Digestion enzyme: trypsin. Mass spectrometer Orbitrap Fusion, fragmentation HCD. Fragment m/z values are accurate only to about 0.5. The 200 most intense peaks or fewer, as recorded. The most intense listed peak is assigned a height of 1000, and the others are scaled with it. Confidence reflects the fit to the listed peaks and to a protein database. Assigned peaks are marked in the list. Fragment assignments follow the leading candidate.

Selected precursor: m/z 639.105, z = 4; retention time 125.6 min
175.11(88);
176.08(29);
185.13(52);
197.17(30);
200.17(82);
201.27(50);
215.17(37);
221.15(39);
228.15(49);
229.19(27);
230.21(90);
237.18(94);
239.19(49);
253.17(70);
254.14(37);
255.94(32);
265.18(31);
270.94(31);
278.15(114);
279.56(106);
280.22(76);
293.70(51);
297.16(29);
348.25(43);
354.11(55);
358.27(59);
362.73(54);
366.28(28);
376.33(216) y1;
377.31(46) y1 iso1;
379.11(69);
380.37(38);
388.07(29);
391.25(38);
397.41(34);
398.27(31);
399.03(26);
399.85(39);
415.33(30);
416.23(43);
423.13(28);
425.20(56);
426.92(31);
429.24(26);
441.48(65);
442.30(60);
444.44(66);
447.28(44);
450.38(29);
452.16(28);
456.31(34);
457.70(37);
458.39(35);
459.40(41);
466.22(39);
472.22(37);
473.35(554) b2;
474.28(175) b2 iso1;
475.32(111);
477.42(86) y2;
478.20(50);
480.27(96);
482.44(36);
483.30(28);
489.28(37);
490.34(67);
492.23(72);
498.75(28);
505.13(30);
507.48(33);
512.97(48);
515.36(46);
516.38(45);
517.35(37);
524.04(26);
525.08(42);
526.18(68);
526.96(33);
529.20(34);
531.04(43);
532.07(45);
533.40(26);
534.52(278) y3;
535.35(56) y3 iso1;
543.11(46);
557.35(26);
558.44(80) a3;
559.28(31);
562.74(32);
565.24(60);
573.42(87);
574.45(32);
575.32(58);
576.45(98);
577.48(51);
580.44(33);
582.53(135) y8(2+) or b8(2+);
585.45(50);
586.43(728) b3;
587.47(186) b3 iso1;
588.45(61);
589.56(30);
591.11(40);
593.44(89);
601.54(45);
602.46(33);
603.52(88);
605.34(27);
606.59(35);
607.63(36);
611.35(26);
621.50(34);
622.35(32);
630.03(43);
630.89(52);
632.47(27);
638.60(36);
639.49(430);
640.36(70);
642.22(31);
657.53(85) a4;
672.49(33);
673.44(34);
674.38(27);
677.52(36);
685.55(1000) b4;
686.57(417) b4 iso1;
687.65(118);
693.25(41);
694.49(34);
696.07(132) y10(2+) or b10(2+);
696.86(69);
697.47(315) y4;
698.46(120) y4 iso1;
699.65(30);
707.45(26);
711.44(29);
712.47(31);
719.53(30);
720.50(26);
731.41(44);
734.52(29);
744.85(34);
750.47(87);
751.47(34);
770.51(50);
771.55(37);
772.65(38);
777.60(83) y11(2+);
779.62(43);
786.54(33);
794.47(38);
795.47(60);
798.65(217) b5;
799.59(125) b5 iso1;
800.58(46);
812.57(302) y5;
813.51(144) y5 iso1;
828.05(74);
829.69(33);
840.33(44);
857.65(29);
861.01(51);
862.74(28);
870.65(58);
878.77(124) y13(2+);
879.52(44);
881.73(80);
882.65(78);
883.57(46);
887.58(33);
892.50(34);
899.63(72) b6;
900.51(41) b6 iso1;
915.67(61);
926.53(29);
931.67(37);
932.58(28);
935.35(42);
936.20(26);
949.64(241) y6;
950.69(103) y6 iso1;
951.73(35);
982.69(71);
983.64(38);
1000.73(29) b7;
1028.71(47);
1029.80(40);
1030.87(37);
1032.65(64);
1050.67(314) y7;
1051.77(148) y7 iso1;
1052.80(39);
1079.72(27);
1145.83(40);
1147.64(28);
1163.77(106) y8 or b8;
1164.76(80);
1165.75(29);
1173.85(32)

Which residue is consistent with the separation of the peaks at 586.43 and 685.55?
A gap of 99.12 fits valine (V), residue mass 99.07.

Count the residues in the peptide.
Peptide length = 18 residues.

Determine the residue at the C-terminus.
Residue: lysine (K).

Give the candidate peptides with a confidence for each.
[+229.1629]-QDIVLTTYNILTHDYGTK[+229.1629] [0.99]

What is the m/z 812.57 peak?
The ion observed at m/z 812.57 is y5. It represents the last 5 residues (DYGTK), charge 1+.